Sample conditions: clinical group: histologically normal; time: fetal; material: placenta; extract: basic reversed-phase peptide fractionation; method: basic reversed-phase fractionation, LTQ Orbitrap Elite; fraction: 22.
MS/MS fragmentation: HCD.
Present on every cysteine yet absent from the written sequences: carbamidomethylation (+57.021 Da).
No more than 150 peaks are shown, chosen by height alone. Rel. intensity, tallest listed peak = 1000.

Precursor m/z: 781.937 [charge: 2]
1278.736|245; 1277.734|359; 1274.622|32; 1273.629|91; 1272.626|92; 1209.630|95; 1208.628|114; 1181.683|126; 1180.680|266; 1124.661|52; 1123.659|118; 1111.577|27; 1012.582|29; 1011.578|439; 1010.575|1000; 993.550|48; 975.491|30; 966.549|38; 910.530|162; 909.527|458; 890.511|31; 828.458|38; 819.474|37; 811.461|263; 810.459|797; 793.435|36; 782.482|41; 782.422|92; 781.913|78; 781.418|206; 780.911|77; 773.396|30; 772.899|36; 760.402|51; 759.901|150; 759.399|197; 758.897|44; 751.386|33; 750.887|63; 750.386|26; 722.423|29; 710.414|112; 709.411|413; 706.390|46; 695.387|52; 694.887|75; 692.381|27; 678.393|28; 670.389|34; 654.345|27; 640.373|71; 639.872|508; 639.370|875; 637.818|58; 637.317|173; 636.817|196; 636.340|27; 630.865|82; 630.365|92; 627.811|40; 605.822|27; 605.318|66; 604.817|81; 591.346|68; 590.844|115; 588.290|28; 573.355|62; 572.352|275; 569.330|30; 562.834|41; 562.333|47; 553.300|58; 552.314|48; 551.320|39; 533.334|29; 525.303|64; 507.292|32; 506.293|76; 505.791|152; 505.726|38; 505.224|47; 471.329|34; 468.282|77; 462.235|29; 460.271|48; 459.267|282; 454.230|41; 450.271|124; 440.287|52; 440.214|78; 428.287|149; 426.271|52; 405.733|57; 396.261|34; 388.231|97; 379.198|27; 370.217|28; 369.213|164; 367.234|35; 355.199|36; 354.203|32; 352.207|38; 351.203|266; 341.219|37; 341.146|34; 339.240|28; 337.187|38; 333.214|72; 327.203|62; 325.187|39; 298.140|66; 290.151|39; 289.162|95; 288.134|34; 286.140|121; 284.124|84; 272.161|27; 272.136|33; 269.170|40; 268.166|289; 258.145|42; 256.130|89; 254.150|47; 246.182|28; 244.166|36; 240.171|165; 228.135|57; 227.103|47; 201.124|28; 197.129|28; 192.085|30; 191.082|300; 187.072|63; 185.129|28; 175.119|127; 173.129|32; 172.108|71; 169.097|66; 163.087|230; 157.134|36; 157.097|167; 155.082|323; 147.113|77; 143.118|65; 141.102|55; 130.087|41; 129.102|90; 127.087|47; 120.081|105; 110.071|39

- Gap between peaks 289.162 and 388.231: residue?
  That is a gap of 99.069, so it matches valine (V) (residue mass 99.068).

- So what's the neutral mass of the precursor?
  The calculation (m/z − 1.00728) × 2 returns 1561.859 Da.

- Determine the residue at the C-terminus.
  Arginine, written R.

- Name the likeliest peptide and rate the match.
  1. VGEPGITVTHLAVNR [99%]

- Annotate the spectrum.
  - y(1), 175.119
- y(2), 289.162
- y(3), 388.231
- y(4), 459.267
- y(5), 572.352
- y(6), 709.411
- y(7), 810.459
- y(7)^2, 405.733
- y(8), 909.527
- y(9), 1010.575
- y(9)^2, 505.791
- y(10), 1123.659
- y(10)^2, 562.333
- y(11), 1180.680
- y(11)^2, 590.844
- y(12), 1277.734
- y(12)^2, 639.370
- b(2), 157.097
- b(3), 286.140
- b(5), 440.214
- b(6), 553.300
- b(7), 654.345
- b(14)^2, 694.887
- y(2)-NH3, 272.136
- y(6)-NH3, 692.381
- y(7)-NH3, 793.435
- y(9)-NH3, 993.550
- y(12)-H2O^2, 630.365
- b(7)-H2O, 636.340
- a(2), 129.102
- a(3), 258.145
- a(6), 525.303
- PG-CO internal, 127.087
- PG internal, 155.082
- LA-CO internal, 157.134
- TV-CO internal, 173.129
- LA internal, 185.129
- GE internal, 187.072
- TV internal, 201.124
- EP internal, 227.103
- GIT-H2O internal, 254.150
- PGI internal, 268.166
- GIT internal, 272.161
- GEP internal, 284.124
- GEPG internal, 341.146
- PGIT internal, 369.213
- PGITV internal, 468.282
- PGITVT internal, 569.330
- H immonium, 110.071
- PGI internal iso1, 269.170
- PGIT internal iso1, 370.217
- y(4) iso1, 460.271
- y(9)^2 iso1, 506.293
- y(10)^2 iso1, 562.834
- y(5) iso1, 573.355
- y(11)^2 iso1, 591.346
- y(12)-H2O^2 iso1, 630.865
- y(12)^2 iso1, 639.872
- y(12)^2 iso2, 640.373
- b(14)^2 iso1, 695.387
- y(6) iso1, 710.414
- y(7) iso1, 811.461
- y(8) iso1, 910.530
- y(9) iso1, 1011.578
- y(9) iso2, 1012.582
- y(10) iso1, 1124.661
- y(11) iso1, 1181.683
- y(12) iso1, 1278.736

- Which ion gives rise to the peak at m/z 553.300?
  m/z 553.300: b(6), the first 6 residues (VGEPGI), charge 1+.

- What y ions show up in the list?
  y1, y2, y3, y4, y5, y6, y7, y8, y9, y10, y11 and y12.

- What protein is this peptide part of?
  Transketolase (TKT, P29401), residues 577 to 591.